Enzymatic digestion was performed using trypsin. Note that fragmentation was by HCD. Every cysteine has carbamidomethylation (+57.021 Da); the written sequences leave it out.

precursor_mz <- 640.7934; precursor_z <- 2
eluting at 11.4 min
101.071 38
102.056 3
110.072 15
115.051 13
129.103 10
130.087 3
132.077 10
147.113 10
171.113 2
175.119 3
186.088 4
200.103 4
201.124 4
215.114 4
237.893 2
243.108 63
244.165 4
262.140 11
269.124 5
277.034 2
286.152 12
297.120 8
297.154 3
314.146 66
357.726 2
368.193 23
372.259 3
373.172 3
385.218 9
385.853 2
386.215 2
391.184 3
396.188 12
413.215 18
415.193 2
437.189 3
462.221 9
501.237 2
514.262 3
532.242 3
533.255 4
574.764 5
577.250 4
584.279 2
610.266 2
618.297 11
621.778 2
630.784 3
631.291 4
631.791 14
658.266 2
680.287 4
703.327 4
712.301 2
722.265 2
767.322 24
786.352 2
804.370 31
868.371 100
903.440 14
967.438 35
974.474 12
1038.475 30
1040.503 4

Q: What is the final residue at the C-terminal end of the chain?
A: Lysine (K)

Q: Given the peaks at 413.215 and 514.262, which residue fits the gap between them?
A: The gap comes to 101.047. The residue that fits is threonine (T), residue mass 101.048.

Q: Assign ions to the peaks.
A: 101.071 = Imm-Q, 102.056 = Imm-E, 115.051 = b2, 129.103 = y1-H2O, 130.087 = y1-NH3, 147.113 = y1, 171.113 = internal-AV, 186.088 = internal-GQ, 200.103 = internal-QA, 201.124 = internal-VT, 215.114 = a3, 243.108 = b3, 262.140 = y2, 286.152 = a4, 297.120 = b4-NH3, 314.146 = b4, 373.172 = y3-H2O, 385.218 = a5, 391.184 = y3, 396.188 = b5-NH3, 413.215 = b5, 462.221 = y4, 514.262 = b6, 533.255 = y5, 574.764 = y11-H2O++, 631.791 = parent-H2O++, 680.287 = y6, 703.327 = y7-CH4SO, 767.322 = y7, 804.370 = y8-CH4SO, 868.371 = y8, 903.440 = y9-CH4SO, 967.438 = y9, 974.474 = y10-CH4SO, 1038.475 = y10

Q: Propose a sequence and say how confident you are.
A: GGQAVTSM[Oxidation]AAEDK
Est. probability: 0.99

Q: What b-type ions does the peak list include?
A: b2, b3, b4, b5 and b6.

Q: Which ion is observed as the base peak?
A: m/z 868.371: y8, the last 8 residues (TSMAAEDK), charge 1+.

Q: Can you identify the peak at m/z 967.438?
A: m/z 967.438 is labelled y9, which refers to the last 9 residues (VTSMAAEDK), charge 1+.